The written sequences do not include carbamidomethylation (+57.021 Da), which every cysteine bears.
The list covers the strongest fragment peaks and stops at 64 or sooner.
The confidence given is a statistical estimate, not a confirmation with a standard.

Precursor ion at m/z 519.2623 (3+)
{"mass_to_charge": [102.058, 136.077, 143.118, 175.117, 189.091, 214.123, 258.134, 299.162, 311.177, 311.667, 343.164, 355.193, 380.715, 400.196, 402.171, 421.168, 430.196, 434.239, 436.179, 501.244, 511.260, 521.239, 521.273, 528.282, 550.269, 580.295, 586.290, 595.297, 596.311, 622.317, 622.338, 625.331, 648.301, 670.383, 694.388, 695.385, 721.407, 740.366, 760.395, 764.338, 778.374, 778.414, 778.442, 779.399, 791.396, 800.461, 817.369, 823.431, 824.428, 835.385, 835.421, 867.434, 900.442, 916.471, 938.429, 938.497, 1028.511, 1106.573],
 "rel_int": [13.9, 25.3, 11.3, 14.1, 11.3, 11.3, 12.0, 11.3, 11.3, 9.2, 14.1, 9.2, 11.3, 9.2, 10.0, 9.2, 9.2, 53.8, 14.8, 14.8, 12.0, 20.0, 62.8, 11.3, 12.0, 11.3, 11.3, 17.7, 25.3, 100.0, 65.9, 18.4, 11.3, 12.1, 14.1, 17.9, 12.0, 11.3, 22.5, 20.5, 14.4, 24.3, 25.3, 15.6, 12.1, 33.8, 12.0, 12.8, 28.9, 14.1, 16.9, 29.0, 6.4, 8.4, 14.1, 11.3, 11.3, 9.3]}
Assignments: 136.08 = imm. Y | 175.12 = y_1 | 311.18 = b_3-H2O | 311.67 = y_6++ | 434.24 = y_4 | 511.26 = b_5-NH3 | 521.27 = y_5 | 528.28 = b_5 | 622.32 = y_6 | 760.40 = y_8-H2O | 778.37 = b_7 | 778.41 = y_8 | 817.37 = b_8-H2O | 835.39 = b_8 | 916.47 = b_9-H2O | 1028.51 = y_10
Peptide matches:
* QLSAQSYGVTSSTAR (prob. 99%)
Modifications: none
Monoisotopic mass: 1554.7638 Da
Mass error: +0.8 ppm
Backbone bonds with an ion: 7 of 14
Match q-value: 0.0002
Protein match: Nuclear pore complex protein Nup153 (NUP153, P49790)
Position in protein: 295-309
Measured neutral mass: 1554.765 Da
Residues whose order the peaks leave open: Q1-Q5, S6-Y7, S12-A14

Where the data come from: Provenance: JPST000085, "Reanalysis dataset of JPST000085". The specimen is from Homo sapiens. Deep single-shot proteome profiling of a human induced pluripotent stem cell line using a two-meter monolithic silica C18 capillary column without prefractionation. There are no experimental groups; runs appear to be repeated analyses of three samples. Conditions of this sample: strain: 585A1 induced pluripotent stem cell line; material: cells. Digestion enzyme: trypsin. MS instrument: TripleTOF 5600.